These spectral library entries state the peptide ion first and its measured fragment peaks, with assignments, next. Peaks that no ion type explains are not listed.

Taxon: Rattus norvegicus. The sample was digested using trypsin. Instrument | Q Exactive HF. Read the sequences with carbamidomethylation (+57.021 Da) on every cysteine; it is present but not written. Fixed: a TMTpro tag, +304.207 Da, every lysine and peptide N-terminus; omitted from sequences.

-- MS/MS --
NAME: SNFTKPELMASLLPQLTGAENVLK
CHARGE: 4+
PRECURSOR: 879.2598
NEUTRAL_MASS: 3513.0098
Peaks
moz:120.0808, i:9, assignment:imm. F
moz:198.1237, i:3, assignment:PQ-CO internal
moz:226.1187, i:20, assignment:PQ internal
moz:227.1027, i:3, assignment:PE internal
moz:244.0929, i:2, assignment:EN internal
moz:305.2146, i:5, assignment:whole tag
moz:339.2030, i:11, assignment:LPQ internal
moz:340.1869, i:3, assignment:PEL internal
moz:440.2504, i:4, assignment:PQLT internal
moz:451.3201, i:41, assignment:y1
moz:497.2730, i:2, assignment:PQLTG internal
moz:564.4042, i:60, assignment:y2
moz:568.3088, i:3, assignment:PQLTGA internal
moz:653.3586, i:2, assignment:b3
moz:663.4730, i:10, assignment:y3
moz:754.4050, i:3, assignment:b4
moz:777.5159, i:16, assignment:y4
moz:906.5607, i:9, assignment:y5
moz:977.5975, i:3, assignment:y6
moz:1017.5903, i:3, assignment:y7-NH3
moz:1034.6182, i:11, assignment:y7
moz:1118.6462, i:5, assignment:y8-NH3
moz:1135.6659, i:7, assignment:y8
moz:1186.7083, i:58, assignment:b5
moz:1248.7531, i:2, assignment:y9
moz:1412.8048, i:16, assignment:b7
moz:1456.8365, i:4, assignment:y11-NH3
moz:1473.8624, i:10, assignment:y11
moz:1497.8962, i:2, assignment:a8
moz:1525.8878, i:32, assignment:b8
moz:1656.9281, i:27, assignment:b9
moz:1727.9658, i:37, assignment:b10
moz:1787.0017, i:4, assignment:a11
moz:1796.9865, i:52, assignment:b11-H2O
moz:1814.9965, i:76, assignment:b11
moz:1900.0872, i:14, assignment:a12
moz:1910.0708, i:70, assignment:b12-H2O
moz:1928.0818, i:71, assignment:b12
moz:2013.1711, i:7, assignment:a13
moz:2023.1528, i:4, assignment:b13-H2O
moz:2041.1659, i:100, assignment:b13
moz:2266.2783, i:6, assignment:b15
moz:2379.3606, i:3, assignment:b16
moz:2950.6155, i:3, assignment:b22
Reliability: 99%

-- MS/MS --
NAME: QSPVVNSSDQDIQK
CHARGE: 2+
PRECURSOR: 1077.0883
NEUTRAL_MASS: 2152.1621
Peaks
moz:305.2144, i:30, assignment:whole tag
moz:405.2778, i:18, assignment:a1
moz:433.2727, i:100, assignment:b1
moz:451.3197, i:73, assignment:y1
moz:492.3101, i:17, assignment:a2
moz:502.2952, i:8, assignment:b2-H2O
moz:520.3047, i:91, assignment:b2
moz:561.3683, i:6, assignment:y2-H2O
moz:562.3513, i:11, assignment:y2-NH3
moz:579.3782, i:58, assignment:y2
moz:688.4313, i:31, assignment:a4
moz:692.4624, i:64, assignment:y3
moz:716.4260, i:78, assignment:b4
moz:787.4989, i:16, assignment:a5
moz:807.4889, i:28, assignment:y4
moz:815.4943, i:73, assignment:b5
moz:918.5215, i:15, assignment:y5-NH3
moz:929.5359, i:35, assignment:b6
moz:935.5473, i:45, assignment:y5
moz:1016.5691, i:15, assignment:b7
moz:1050.5741, i:18, assignment:y6
moz:1068.0850, i:23, assignment:prec-H2O²⁺
moz:1103.6019, i:9, assignment:b8
moz:1137.6071, i:28, assignment:y7
moz:1218.6283, i:43, assignment:b9
moz:1224.6395, i:33, assignment:y8
moz:1321.6565, i:11, assignment:y9-NH3
moz:1338.6821, i:58, assignment:y9
moz:1346.6879, i:14, assignment:b10
moz:1437.7498, i:40, assignment:y10
moz:1444.6885, i:10, assignment:b11-NH3
moz:1461.7135, i:68, assignment:b11
moz:1574.7987, i:23, assignment:b12
moz:1616.8492, i:7, assignment:y12-NH3
moz:1633.8712, i:54, assignment:y12
moz:1685.8384, i:6, assignment:b13-NH3
moz:1702.8621, i:28, assignment:b13
moz:1720.8995, i:39, assignment:y13
Reliability: 99%

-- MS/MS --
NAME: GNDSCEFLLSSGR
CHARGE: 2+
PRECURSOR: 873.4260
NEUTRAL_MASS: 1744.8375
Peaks
moz:120.0807, i:15, assignment:imm. F
moz:158.0924, i:8, assignment:y1-NH3
moz:175.1188, i:34, assignment:y1
moz:232.1404, i:5, assignment:y2
moz:305.2144, i:14, assignment:whole tag
moz:319.1724, i:5, assignment:y3
moz:362.2362, i:7, assignment:b1
moz:406.2041, i:12, assignment:y4
moz:519.2881, i:9, assignment:y5
moz:591.3055, i:23, assignment:b3
moz:632.3706, i:15, assignment:y6
moz:678.3370, i:7, assignment:b4
moz:779.4408, i:13, assignment:y7
moz:780.4443, i:13, assignment:y7 iso1
moz:838.3665, i:5, assignment:b5
moz:967.4103, i:34, assignment:b6
moz:1068.5154, i:6, assignment:y9
moz:1086.4846, i:4, assignment:a7
moz:1114.4779, i:30, assignment:b7
moz:1155.5457, i:100, assignment:y10
moz:1227.5656, i:18, assignment:b8
moz:1270.5721, i:8, assignment:y11
moz:1340.6475, i:8, assignment:b9
Reliability: 99%

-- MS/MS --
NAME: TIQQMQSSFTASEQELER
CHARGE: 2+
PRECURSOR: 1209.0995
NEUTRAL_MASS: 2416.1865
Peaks
moz:175.1188, i:7, assignment:y1
moz:305.2142, i:3, assignment:whole tag
moz:378.2671, i:1, assignment:a1
moz:406.2619, i:12, assignment:b1
moz:417.2451, i:3, assignment:y3
moz:491.3509, i:2, assignment:a2
moz:501.3352, i:2, assignment:b2-H2O
moz:519.3458, i:8, assignment:b2
moz:619.4085, i:1, assignment:a3
moz:647.4046, i:9, assignment:b3
moz:674.3460, i:5, assignment:y5
moz:747.4686, i:2, assignment:a4
moz:775.4626, i:10, assignment:b4
moz:803.3875, i:2, assignment:y6
moz:878.5104, i:1, assignment:a5
moz:890.4199, i:4, assignment:y7
moz:906.5024, i:6, assignment:b5
moz:961.4578, i:4, assignment:y8
moz:1034.5623, i:5, assignment:b6
moz:1062.5054, i:4, assignment:y9
moz:1121.5946, i:3, assignment:b7
moz:1296.6057, i:5, assignment:y11
moz:1337.6854, i:1, assignment:b9-H2O
moz:1355.6930, i:2, assignment:b9
moz:1365.6259, i:1, assignment:y12-H2O
moz:1383.6377, i:9, assignment:y12
moz:1456.7438, i:2, assignment:b10
moz:1494.6755, i:2, assignment:y13-NH3
moz:1509.7679, i:1, assignment:b11-H2O
moz:1511.6960, i:7, assignment:y13
moz:1527.7803, i:1, assignment:b11
moz:1642.7375, i:9, assignment:y14
moz:1753.7725, i:3, assignment:y15-NH3
moz:1770.7957, i:6, assignment:y15
moz:1881.8390, i:1, assignment:y16-NH3
moz:1882.8271, i:2, assignment:y16-NH3 iso1
moz:1898.8533, i:6, assignment:y16
moz:2011.9390, i:4, assignment:y17
moz:2417.1860, i:100, assignment:prec
Reliability: 99%

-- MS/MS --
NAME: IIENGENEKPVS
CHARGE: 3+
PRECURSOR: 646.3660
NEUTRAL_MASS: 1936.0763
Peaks
moz:169.1334, i:100, assignment:PV-CO internal
moz:172.0715, i:4, assignment:NG internal
moz:187.0712, i:6, assignment:GE internal
moz:197.1284, i:65, assignment:PV internal
moz:205.1182, i:9, assignment:y2
moz:216.0977, i:4, assignment:EN-CO internal
moz:226.0822, i:13, assignment:EN-H2O internal
moz:244.0927, i:12, assignment:EN internal
moz:283.1035, i:4, assignment:ENG-H2O internal
moz:284.1606, i:8, assignment:y3-H2O
moz:301.1142, i:5, assignment:ENG internal
moz:302.1711, i:73, assignment:y3
moz:305.2144, i:82, assignment:whole tag
moz:390.3037, i:18, assignment:a1
moz:418.2984, i:76, assignment:b1
moz:503.3875, i:4, assignment:a2
moz:531.3826, i:76, assignment:b2
moz:562.3520, i:18, assignment:EK internal
moz:629.4301, i:6, assignment:KPV internal
moz:632.4323, i:5, assignment:a3
moz:660.4253, i:68, assignment:b3
moz:676.3948, i:30, assignment:NEK internal
moz:734.4731, i:20, assignment:y4
moz:746.4755, i:4, assignment:a4
moz:774.4680, i:32, assignment:b4
moz:813.4779, i:9, assignment:b5-H2O
moz:831.4894, i:48, assignment:b5
moz:932.5371, i:8, assignment:a6
moz:942.5193, i:5, assignment:b6-H2O
moz:943.5071, i:9, assignment:b6-NH3
moz:960.5323, i:34, assignment:b6
moz:977.5631, i:8, assignment:y6
moz:1057.5500, i:4, assignment:b7-NH3
moz:1074.5751, i:11, assignment:b7
moz:1175.6229, i:5, assignment:a8
moz:1186.5942, i:10, assignment:b8-NH3
moz:1203.6182, i:38, assignment:b8
moz:1607.9242, i:44, assignment:a9
moz:1618.8955, i:23, assignment:b9-NH3
moz:1635.9192, i:79, assignment:b9
Reliability: 99%